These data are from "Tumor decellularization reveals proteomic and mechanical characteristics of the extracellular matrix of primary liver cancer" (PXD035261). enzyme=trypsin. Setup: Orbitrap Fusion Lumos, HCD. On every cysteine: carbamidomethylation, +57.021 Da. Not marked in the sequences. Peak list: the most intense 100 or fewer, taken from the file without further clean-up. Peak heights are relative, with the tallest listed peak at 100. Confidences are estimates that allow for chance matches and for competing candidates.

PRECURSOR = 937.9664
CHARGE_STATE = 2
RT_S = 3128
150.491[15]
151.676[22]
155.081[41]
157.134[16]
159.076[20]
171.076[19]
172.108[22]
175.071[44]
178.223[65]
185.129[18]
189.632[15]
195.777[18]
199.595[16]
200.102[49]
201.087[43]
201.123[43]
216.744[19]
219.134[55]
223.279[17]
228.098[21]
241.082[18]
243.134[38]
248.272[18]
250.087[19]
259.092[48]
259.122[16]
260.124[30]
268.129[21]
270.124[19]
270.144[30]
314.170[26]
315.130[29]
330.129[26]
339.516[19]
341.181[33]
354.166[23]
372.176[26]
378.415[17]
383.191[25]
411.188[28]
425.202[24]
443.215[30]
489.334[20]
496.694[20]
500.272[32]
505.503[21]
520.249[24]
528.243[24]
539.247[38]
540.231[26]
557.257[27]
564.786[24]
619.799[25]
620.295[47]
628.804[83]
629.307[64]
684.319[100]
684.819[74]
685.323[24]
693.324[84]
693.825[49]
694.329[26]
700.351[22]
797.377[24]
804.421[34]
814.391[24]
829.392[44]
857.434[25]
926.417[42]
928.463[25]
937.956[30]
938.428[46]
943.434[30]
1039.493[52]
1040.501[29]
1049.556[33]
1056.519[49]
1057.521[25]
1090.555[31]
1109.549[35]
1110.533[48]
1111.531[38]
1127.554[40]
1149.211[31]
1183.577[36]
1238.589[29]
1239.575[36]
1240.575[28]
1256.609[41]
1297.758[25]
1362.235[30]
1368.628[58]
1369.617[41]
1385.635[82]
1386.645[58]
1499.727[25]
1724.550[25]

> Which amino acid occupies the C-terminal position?
L/I, leucine or isoleucine.

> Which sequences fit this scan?
QADLEKEELAEELASSL
P(correct): 0.99

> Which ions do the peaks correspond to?
157.134: int(LA-CO) | 159.076: int(AS) | 172.108: a2 | 175.071: int(SS) | 185.129: int(LA) | 200.102: b2 | 201.087: int(AE) | 201.123: y2-H2O | 219.134: y2 | 241.082: int(EE-H2O) | 243.134: int(LE) | 259.092: int(EE) | 314.170: int(ELA) | 315.130: b3 | 330.129: int(AEE) | 354.166: int(EEL-H2O) | 372.176: int(EEL) | 411.188: b4-NH3 | 443.215: int(EELA) | 500.272: int(LEKE) | 520.249: b9-NH3^2 | 539.247: b5-H2O | 540.231: b5-NH3 | 557.257: b5 | 619.799: b11-H2O^2 | 620.295: b11-NH3^2 | 628.804: b11^2 | 629.307: b11^2+i | 684.319: b12-H2O^2 | 684.819: b12-H2O^2+i | 685.323: b12-H2O^2+2i | 693.324: b12^2 | 693.825: b12^2+i | 694.329: b12^2+2i | 814.391: b7 | 926.417: b8-NH3 | 943.434: b8 | 1039.493: b9-NH3 | 1040.501: b9-NH3+i | 1056.519: b9 | 1057.521: b9+i | 1109.549: b10-H2O | 1110.533: b10-NH3 | 1111.531: b10-NH3+i | 1127.554: b10 | 1238.589: b11-H2O | 1239.575: b11-NH3 | 1240.575: b11-NH3+i | 1256.609: b11 | 1368.628: b12-NH3 | 1385.635: b12 | 1386.645: b12+i

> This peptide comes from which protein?
Myosin-11 (MYH11, P35749), residues 1705 to 1721.